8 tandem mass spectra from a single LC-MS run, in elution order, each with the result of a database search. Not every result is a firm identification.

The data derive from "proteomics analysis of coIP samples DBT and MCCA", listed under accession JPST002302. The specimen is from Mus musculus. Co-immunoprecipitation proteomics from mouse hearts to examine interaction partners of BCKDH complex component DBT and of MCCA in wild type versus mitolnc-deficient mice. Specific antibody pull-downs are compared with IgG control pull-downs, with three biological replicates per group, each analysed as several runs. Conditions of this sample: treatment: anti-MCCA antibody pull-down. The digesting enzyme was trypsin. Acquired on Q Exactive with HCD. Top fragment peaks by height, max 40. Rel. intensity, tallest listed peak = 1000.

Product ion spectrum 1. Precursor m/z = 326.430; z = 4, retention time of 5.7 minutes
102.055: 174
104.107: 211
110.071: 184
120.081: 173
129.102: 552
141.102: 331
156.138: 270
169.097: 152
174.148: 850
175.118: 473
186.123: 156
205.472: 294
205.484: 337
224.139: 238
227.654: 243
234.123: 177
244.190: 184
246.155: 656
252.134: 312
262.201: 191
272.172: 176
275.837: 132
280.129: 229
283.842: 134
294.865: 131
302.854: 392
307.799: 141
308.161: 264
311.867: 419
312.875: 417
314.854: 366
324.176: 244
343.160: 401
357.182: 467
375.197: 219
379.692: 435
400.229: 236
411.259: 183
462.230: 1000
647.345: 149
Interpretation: VKDALEK[Carbamidomethyl]SEAR, highly likely
Elemental formula: C54H95N17O20
Calculated monoisotopic mass: 1301.6939 Da
Matched peaks: 102.055 -> E immonium, 175.118 -> y1, 246.155 -> y2, 324.176 -> y5²⁺, 375.197 -> y3, 379.692 -> y6-H2O²⁺, 462.230 -> y4, 647.345 -> y5

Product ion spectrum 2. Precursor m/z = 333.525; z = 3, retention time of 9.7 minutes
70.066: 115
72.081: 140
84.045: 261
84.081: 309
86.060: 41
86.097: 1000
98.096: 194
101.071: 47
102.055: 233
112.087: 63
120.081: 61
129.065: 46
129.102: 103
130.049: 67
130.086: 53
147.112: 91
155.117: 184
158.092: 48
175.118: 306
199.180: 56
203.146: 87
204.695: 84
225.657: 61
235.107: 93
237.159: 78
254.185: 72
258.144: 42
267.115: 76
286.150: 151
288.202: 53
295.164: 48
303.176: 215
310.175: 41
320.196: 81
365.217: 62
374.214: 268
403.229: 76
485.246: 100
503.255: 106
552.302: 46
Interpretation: [Delta:H(2)C(2)]-VKLEEAQR, highly likely
Calculated monoisotopic mass: 997.5556 Da
Source protein: Myosin-6 (Myh6, Q02566)
Matched peaks: 72.081 -> V immonium, 84.045 -> E-H2O immonium, 84.081 -> K-NH3 immonium, 86.097 -> L/I immonium, 98.096 -> a1, 101.071 -> Q immonium, 102.055 -> E immonium, 112.087 -> R-NH3 immonium, 158.092 -> y1-NH3, 175.118 -> y1, 237.159 -> b2-NH3, 254.185 -> b2, 286.150 -> y2-NH3, 303.176 -> y2, 374.214 -> y3, 485.246 -> y4-H2O, 503.255 -> y4

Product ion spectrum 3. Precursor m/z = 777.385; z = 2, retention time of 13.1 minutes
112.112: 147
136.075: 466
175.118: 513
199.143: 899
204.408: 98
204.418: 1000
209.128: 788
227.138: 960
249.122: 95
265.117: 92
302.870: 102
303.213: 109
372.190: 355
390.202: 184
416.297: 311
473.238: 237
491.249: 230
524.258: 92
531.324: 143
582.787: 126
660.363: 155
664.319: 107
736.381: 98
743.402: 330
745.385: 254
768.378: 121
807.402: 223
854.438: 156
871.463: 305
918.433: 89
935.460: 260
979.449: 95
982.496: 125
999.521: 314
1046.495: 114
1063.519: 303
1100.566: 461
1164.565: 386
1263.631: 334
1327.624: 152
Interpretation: [Delta:H(2)C(2)]-LSYTQQM[Oxidation]EDLKR, highly likely
Calculated monoisotopic mass: 1552.7555 Da
Source protein: Myosin-6 (Myh6, Q02566)
Matched peaks: 112.112 -> a1, 136.075 -> Y immonium, 175.118 -> y1, 199.143 -> a2, 209.128 -> b2-H2O, 227.138 -> b2, 265.117 -> YT internal, 303.213 -> y2, 372.190 -> b3-H2O, 390.202 -> b3, 416.297 -> y3, 473.238 -> b4-H2O, 491.249 -> b4, 531.324 -> y4, 582.787 -> y9²⁺, 660.363 -> y5, 664.319 -> y10²⁺, 743.402 -> y6-CH4SO, 745.385 -> parent-CH4SO²⁺, 768.378 -> parent-H2O²⁺, 807.402 -> y6, 871.463 -> y7-CH4SO, 918.433 -> y7-NH3, 935.460 -> y7, 999.521 -> y8-CH4SO, 1046.495 -> y8-NH3, 1063.519 -> y8, 1100.566 -> y9-CH4SO, 1164.565 -> y9, 1263.631 -> y10-CH4SO, 1327.624 -> y10

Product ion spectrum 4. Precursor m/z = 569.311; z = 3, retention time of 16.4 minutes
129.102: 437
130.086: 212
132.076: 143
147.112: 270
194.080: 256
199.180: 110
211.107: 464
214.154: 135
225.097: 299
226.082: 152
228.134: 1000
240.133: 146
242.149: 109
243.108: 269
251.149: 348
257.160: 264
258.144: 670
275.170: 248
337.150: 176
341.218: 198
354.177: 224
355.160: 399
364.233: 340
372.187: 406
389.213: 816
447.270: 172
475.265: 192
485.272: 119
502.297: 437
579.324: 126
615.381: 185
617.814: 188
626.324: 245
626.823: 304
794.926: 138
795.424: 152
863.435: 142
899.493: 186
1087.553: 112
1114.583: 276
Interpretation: VQLLHSQ[Ammonia-loss]NTSLINQK, about even; else VQLLHSQN[Ammonia-loss]TSLINQK, less likely
The site of the modification is ambiguous.
Matched peaks for the first candidate: 129.102 -> y1-H2O, 130.086 -> y1-NH3, 147.112 -> y1, 211.107 -> b2-NH3, 214.154 -> QL-CO internal, 225.097 -> HS internal, 226.082 -> Q[Ammonia-loss]N internal, 228.134 -> b2, 242.149 -> QL internal, 243.108 -> NQ internal, 251.149 -> LH internal, 257.160 -> y2-H2O, 258.144 -> y2-NH3, 275.170 -> y2, 341.218 -> b3, 364.233 -> LLH internal, 372.187 -> y3-NH3, 389.213 -> y3, 485.272 -> y4-NH3, 502.297 -> y4, 615.381 -> y5, 617.814 -> y11-H2O²⁺, 794.926 -> y14-H2O²⁺, 795.424 -> y14-H2O²⁺ iso1, 899.493 -> y8-H2O

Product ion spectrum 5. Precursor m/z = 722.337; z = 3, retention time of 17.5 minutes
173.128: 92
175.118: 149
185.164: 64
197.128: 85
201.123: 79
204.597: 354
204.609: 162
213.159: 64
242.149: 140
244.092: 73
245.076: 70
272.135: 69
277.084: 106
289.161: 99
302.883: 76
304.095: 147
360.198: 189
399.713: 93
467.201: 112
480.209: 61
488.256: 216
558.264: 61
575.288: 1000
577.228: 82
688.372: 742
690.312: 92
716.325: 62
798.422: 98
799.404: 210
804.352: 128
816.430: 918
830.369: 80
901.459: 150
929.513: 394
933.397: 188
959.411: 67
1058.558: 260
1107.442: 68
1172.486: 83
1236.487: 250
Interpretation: [Carbamyl]-KM[Oxidation]EGDLNEMEIQLSQANR, about even; else [Carbamyl]-KMEGDLNEM[Oxidation]EIQLSQANR, about even
The site of the modification is ambiguous.
Matched peaks for the first candidate: 173.128 -> LS-CO internal, 175.118 -> y1, 201.123 -> LS internal, 242.149 -> IQ internal, 244.092 -> NE internal, 272.135 -> y2-NH3, 277.084 -> M[Oxidation]E internal, 289.161 -> y2, 360.198 -> y3, 399.713 -> y7-H2O²⁺, 488.256 -> y4, 558.264 -> y5-NH3, 575.288 -> y5, 688.372 -> y6, 716.325 -> parent-H2O³⁺, 798.422 -> y7-H2O, 799.404 -> y7-NH3, 816.430 -> y7, 830.369 -> b14-H2O²⁺, 929.513 -> y8, 1058.558 -> y9, 1107.442 -> b9, 1172.486 -> b10-CH4SO, 1236.487 -> b10

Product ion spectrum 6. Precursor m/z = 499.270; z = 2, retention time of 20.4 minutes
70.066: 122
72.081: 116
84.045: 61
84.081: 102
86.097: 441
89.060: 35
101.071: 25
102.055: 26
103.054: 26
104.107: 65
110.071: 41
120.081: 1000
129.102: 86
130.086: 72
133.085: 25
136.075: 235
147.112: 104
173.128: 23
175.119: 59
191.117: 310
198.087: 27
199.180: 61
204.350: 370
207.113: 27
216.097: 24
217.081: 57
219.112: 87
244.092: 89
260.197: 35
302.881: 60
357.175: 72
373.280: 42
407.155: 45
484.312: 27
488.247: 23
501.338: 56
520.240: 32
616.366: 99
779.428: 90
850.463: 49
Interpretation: FAYN[Deamidated]QLIK, almost certain
Elemental formula: C48H72N10O13
Calculated monoisotopic mass: 996.5280 Da
Source protein: Collagen alpha-2(VI) chain (Col6a2, Q02788)
Matched peaks: 84.045 -> Q-NH3 immonium, 84.081 -> K-NH3 immonium, 86.097 -> L/I immonium, 101.071 -> Q immonium, 120.081 -> F immonium, 129.102 -> y1-H2O, 130.086 -> y1-NH3, 136.075 -> Y immonium, 147.112 -> y1, 191.117 -> a2, 216.097 -> N[Deamidated]Q-CO internal, 219.112 -> b2, 244.092 -> N[Deamidated]Q internal, 260.197 -> y2, 357.175 -> N[Deamidated]QL internal, 373.280 -> y3, 407.155 -> YN[Deamidated]Q internal, 484.312 -> y4-NH3, 501.338 -> y4, 520.240 -> YN[Deamidated]QL internal, 616.366 -> y5, 779.428 -> y6, 850.463 -> y7

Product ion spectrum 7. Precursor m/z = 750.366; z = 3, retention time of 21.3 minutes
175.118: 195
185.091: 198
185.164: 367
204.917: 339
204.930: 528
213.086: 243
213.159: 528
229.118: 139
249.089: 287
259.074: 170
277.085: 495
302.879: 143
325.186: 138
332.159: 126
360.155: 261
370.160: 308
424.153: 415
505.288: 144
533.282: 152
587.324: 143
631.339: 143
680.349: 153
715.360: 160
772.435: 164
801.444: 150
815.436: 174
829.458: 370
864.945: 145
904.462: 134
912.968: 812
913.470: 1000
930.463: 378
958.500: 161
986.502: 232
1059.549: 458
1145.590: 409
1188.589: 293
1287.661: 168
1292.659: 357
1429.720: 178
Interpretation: M[Oxidation]EFPLNAHFSKDEVQNAVR isolated at M+1, almost certain
Elemental formula: C98H150N28O31S
Calculated monoisotopic mass: 2247.0743 Da
Source protein: Collagen alpha-3(VI) chain (Col6a3, E9PWQ3)
Matched peaks: 175.118 -> y1, 213.086 -> b2-CH4SO, 249.089 -> a2, 259.074 -> b2-H2O, 277.085 -> b2, 325.186 -> PLN internal, 360.155 -> b3-CH4SO, 424.153 -> b3, 533.282 -> PLNAH internal, 587.324 -> y5, 680.349 -> PLNAHF internal, 715.360 -> y12²⁺, 815.436 -> y7, 904.462 -> y16-NH3²⁺, 912.968 -> y16²⁺, 913.470 -> y16²⁺ iso1, 930.463 -> y8, 986.502 -> y17²⁺, 1145.590 -> y10, 1292.659 -> y11, 1429.720 -> y12

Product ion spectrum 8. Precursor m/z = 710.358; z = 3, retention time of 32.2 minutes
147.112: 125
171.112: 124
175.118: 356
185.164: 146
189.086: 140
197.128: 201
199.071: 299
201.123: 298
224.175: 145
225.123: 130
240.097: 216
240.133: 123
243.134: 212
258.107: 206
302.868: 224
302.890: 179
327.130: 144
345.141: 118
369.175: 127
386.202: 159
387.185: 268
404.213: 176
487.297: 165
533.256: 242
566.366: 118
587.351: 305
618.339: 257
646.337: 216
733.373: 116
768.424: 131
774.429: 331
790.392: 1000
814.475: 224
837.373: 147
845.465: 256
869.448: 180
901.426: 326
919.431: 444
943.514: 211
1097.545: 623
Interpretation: [Formyl]-IKLEQQVDDLEGSLEQEK, more likely than not
Matched peaks: 147.112 -> y1, 201.123 -> SL internal, 225.123 -> LE-H2O internal, 240.097 -> EQ-H2O internal, 243.134 -> LE internal, 258.107 -> EQ internal, 386.202 -> y3-H2O, 387.185 -> y3-NH3, 404.213 -> y3, 533.256 -> y4, 646.337 -> y5, 733.373 -> y6, 768.424 -> b6, 790.392 -> y7, 901.426 -> y8-H2O, 919.431 -> y8, 1097.545 -> b9